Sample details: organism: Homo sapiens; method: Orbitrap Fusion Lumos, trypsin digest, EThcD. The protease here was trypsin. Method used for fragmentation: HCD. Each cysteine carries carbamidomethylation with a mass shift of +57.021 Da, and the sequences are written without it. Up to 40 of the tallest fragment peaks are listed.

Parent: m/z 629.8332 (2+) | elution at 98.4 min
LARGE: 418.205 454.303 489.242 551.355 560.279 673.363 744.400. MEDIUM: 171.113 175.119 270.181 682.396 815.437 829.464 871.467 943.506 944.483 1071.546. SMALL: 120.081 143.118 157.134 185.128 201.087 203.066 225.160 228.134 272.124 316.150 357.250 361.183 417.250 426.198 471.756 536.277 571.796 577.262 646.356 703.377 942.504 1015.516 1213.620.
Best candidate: SDLNFMPPPLK
Chance of being right: 0.90
Not ruled out: none close
Monoisotopic mass: 1257.6427 Da
Share of listed intensity explained: 27%
Backbone bonds with an ion: 7 of 10
Order not fixed by the main ion series: S1-D2, P9-K11
Identified fragments:
- imm F, 120.081
- b2, 203.066
- b3, 316.150
- y3, 357.250
- y4, 454.303
- y5, 551.355
- b5, 577.262
- y6, 682.396
- y7, 829.464
- y8, 943.506